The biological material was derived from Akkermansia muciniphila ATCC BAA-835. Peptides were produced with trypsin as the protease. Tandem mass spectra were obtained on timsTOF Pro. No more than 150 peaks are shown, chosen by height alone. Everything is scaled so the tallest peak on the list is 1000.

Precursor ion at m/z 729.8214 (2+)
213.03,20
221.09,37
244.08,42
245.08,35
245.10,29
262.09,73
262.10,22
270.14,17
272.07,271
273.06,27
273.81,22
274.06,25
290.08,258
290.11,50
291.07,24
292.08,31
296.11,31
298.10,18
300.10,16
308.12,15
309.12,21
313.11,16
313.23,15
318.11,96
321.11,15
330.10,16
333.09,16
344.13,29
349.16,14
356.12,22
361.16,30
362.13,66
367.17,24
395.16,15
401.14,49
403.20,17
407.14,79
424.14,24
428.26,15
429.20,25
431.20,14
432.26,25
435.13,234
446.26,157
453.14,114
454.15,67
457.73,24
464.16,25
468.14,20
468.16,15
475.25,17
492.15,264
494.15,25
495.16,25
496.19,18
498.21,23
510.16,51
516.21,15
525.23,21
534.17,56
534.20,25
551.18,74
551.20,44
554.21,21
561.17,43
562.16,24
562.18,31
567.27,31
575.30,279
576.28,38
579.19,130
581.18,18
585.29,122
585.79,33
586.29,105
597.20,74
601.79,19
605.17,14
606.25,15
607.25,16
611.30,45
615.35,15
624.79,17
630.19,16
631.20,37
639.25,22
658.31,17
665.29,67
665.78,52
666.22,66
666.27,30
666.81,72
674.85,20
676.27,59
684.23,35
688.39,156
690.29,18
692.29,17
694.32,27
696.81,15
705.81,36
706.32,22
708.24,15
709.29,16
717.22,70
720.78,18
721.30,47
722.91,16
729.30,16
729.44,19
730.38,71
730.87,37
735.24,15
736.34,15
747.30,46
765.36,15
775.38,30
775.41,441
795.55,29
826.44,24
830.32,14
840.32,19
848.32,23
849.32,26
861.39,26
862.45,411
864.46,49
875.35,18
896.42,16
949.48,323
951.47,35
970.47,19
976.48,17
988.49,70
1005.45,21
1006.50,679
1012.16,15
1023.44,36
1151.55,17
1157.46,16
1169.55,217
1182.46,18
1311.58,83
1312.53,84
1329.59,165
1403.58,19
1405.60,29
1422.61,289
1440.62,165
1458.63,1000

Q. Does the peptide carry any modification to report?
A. Yes, the peptide carries carbamidomethylation on C2.

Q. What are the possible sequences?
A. EC(cam)YGSSSLEDALK
Certainty: 99%

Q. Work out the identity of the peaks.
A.
- int(YG), 221.09
- a2, 262.09
- b2-H2O, 272.07
- b2, 290.08
- int(YGS-H2O), 290.11
- int(YGS), 308.12
- int(YGSS), 395.16
- y4-H2O, 428.26
- int(LEDA), 429.20
- b3-H2O, 435.13
- y4, 446.26
- b3, 453.14
- b3 iso1, 454.15
- y9²⁺, 475.25
- b4-H2O, 492.15
- b4, 510.16
- y5, 575.30
- y11-H2O²⁺, 576.28
- b5-H2O, 579.19
- y11²⁺, 585.29
- y11²⁺ iso1, 585.79
- b5, 597.20
- y12²⁺, 665.29
- b6-H2O, 666.22
- b6, 684.23
- y6, 688.39
- precursor-NH3²⁺, 721.30
- y7, 775.41
- y8, 862.45
- y9, 949.48
- y10-H2O, 988.49
- y10, 1006.50
- y11-H2O, 1151.55
- y11, 1169.55
- y12-H2O, 1311.58
- b12, 1312.53
- y12, 1329.59
- precursor, 1458.63